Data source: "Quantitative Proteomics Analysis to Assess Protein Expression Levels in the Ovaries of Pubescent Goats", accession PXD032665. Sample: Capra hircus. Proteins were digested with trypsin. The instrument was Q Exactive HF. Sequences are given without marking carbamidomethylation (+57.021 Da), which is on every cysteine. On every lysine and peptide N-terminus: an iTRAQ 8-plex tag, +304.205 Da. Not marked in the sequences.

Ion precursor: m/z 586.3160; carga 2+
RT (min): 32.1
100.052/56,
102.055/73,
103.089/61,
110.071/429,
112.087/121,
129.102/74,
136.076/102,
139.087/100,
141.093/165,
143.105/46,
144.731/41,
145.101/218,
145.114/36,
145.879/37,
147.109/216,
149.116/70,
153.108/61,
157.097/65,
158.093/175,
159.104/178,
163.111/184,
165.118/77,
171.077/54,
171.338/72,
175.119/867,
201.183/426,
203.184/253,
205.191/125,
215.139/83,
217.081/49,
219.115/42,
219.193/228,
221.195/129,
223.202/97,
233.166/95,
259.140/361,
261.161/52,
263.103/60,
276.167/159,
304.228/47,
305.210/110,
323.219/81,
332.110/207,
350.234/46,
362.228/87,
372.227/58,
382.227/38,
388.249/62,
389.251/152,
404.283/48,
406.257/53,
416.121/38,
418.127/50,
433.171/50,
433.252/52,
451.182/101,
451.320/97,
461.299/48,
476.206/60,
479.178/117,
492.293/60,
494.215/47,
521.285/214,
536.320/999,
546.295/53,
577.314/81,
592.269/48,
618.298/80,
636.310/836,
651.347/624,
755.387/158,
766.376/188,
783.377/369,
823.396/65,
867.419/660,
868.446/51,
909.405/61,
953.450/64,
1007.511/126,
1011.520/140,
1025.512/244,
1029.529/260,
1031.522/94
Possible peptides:
- TDDFITR - firm
Calculated monoisotopic mass: 1170.6188 Da; Mass error: -1.1 ppm; Intensity explained: 45%; Cleavages seen: 6 of 6; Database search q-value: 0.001; Neutral mass: 1170.617 Da
Peak assignments:
mz,ion
175.119,y(1)
276.167,y(2)
389.251,y(3)
536.320,y(4)
651.347,y(5)
766.376,y(6)
406.257,b(1)
521.285,b(2)
636.310,b(3)
783.377,b(4)
158.093,y(1)-NH3
259.140,y(2)-NH3
372.227,y(3)-NH3
618.298,b(3)-H2O
755.387,a(4)
577.314,parent-H2O^2+
215.139,internal-IT
233.166,internal-FI-CO
261.161,internal-FI
263.103,internal-DF
112.087,imm. R-NH3